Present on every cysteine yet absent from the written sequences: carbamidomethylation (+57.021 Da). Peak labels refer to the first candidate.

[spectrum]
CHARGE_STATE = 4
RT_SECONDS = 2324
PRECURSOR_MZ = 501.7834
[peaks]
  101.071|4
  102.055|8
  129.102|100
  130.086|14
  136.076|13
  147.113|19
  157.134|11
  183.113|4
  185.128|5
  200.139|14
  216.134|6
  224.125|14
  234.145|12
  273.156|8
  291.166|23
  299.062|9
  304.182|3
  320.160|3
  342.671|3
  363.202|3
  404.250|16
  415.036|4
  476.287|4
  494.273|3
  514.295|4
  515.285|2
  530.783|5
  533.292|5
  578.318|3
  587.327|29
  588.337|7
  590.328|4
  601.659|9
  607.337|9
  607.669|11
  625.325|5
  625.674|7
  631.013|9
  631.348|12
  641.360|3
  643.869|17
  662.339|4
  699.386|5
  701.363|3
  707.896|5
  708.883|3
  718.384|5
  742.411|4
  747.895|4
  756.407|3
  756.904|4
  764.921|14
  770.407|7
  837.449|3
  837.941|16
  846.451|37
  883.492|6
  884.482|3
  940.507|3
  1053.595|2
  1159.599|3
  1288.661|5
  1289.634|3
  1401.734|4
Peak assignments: y1 +K 147.113, y2 +S 234.145, y3 +G 291.166, y4 +L 404.250, y5 +E 533.292, y6 +E 662.339, y9²⁺ +RIE 530.783, y10²⁺ +L 587.327, y11²⁺ +L 643.869, y12²⁺ +Q 707.896, y13²⁺ +N 764.921, y14²⁺ +Y 846.451, y15³⁺ +K 607.337, y16³⁺ +A 631.013, b2 +LA 185.128, b4 +KY 476.287, b5 +N 590.328, b6 +Q 718.384, y1-H2O 129.102, y1-NH3 130.086, y2-H2O 216.134, y3-H2O 273.156, y5-H2O 515.285, y10-H2O²⁺ 578.318, y12-NH3²⁺ 699.386, y13-NH3²⁺ 756.407, y14-H2O²⁺ 837.449, y14-NH3²⁺ 837.941, b6-NH3 701.363, a2 157.134, int AK 200.139, int AKY 363.202, imm. Q 101.071, imm. E 102.055, imm. Y 136.076, y15³⁺ 13C 607.669, y16³⁺ 13C 631.348, y13-NH3²⁺ 13C 756.904
Suggested sequence: LAKYNQLLRIEEELGSK
ID confidence: very strong, 99%
Other candidates: none in contention
Theoretical neutral mass: 2003.1051 Da
Error: -0.3 ppm
Intensity explained: 79%
Taxon: Homo sapiens
Order taken from the database: R9-E11

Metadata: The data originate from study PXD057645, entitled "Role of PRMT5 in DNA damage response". The biological material was derived from Homo sapiens. The proteins underwent trypsin digestion. Instrument: Orbitrap Exploris 240; fragmentation: HCD.